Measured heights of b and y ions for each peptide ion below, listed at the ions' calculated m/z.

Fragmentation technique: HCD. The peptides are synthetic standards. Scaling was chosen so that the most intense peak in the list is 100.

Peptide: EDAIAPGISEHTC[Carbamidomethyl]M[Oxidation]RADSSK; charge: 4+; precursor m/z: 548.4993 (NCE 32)
147.1128 <4> "y1"
245.0768 <10> "b2"
316.1139 <10> "b3"
321.1768 <10> "y3"
475.5346 <2> "y12^3+"
485.7077 <2> "y8^2+"
513.2293 <3> "y13^3+"
532.2365 <5> "y14^3+"
536.2315 <3> "y9^2+"
564.5874 <100> "y15^3+"
588.2664 <26> "y16^3+"
604.7610 <7> "y10^2+"
669.2823 <3> "y11^2+"
712.7983 <26> "y12^2+"
769.3403 <7> "y13^2+"
797.8511 <29> "y14^2+"
846.3774 <20> "y15^2+"
881.8960 <5> "y16^2+"

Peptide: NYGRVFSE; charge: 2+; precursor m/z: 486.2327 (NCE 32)
148.0604 <26> "y1"
235.0925 <27> "y2"
278.1135 <3> "b2"
382.1609 <3> "y3"
491.2361 <7> "b4"
590.3045 <5> "b5"
637.3304 <4> "y5"
694.3519 <100> "y6"
737.3729 <8> "b6"
824.4050 <3> "b7"
857.4152 <18> "y7"

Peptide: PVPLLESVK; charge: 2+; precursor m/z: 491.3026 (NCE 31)
147.1128 <3> "y1"
197.1284 <24> "b2"
333.2133 <5> "y3"
393.2420 <40> "y7^2+"
462.2558 <5> "y4"
575.3399 <17> "y5"
688.4240 <10> "y6"
785.4767 <100> "y7"
884.5452 <2> "y8"

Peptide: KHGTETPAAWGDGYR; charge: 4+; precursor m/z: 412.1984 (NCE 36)
175.1190 <36> "y1"
266.1612 <9> "b2"
277.1401 <2> "b5^2+"
323.1826 <2> "b3"
327.6639 <8> "b6^2+"
338.1823 <11> "y2"
376.1903 <13> "b7^2+"
395.2037 <100> "y3"
411.7089 <8> "b8^2+"
424.2303 <1> "b4"
447.2274 <2> "b9^2+"
510.2307 <25> "y4"
553.2729 <6> "b5"
567.2521 <77> "y5"
654.3206 <19> "b6"
753.3315 <10> "y6"
822.4105 <13> "b8"
824.3686 <2> "y7"
893.4476 <2> "b9"

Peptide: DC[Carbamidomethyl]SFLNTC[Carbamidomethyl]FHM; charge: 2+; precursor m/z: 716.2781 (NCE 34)
150.0583 <3> "y1"
276.0649 <85> "b2"
287.1172 <100> "y2"
363.0969 <46> "b3"
434.1856 <34> "y3"
510.1653 <6> "b4"
594.2163 <36> "y4"
623.2494 <4> "b5"
695.2640 <41> "y5"
809.3069 <76> "y6"
922.3910 <62> "y7"
1069.4594 <31> "y8"
1156.4915 <46> "y9"